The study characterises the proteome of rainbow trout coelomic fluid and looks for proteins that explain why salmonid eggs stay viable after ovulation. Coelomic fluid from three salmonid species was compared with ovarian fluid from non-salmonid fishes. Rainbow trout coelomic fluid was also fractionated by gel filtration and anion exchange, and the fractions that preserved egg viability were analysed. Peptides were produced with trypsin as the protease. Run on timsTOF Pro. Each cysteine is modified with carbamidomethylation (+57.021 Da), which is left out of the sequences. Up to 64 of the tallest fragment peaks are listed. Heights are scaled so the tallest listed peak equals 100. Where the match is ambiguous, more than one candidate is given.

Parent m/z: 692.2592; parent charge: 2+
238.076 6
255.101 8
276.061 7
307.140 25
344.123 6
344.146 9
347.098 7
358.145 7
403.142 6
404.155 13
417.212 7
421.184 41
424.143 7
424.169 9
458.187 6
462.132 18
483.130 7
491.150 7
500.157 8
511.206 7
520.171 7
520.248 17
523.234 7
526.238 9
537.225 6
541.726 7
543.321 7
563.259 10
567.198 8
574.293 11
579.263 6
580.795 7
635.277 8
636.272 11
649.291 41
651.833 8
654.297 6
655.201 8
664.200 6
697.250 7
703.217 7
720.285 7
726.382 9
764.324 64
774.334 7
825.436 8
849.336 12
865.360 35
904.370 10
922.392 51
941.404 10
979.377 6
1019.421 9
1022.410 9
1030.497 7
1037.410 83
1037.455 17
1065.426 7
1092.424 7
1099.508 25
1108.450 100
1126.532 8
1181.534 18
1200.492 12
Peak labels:
m/z 307.140: y2
m/z 421.184: y3
m/z 520.248: y4
m/z 649.291: y5
m/z 764.324: y6
m/z 865.360: y7
m/z 922.392: y8
m/z 1037.410: y9
m/z 1108.450: y10
m/z 276.061: b2
m/z 347.098: b3
m/z 462.132: b4
m/z 404.155: y3-NH3
m/z 904.370: y8-H2O
m/z 1019.421: y9-H2O
m/z 403.142: internal GTDE
m/z 458.187: internal DEVN
Proposed peptides:
#1 DCADGTDEVNCK (confident, 99%)
Intensity explained: 57%
Observed mass: 1382.504 Da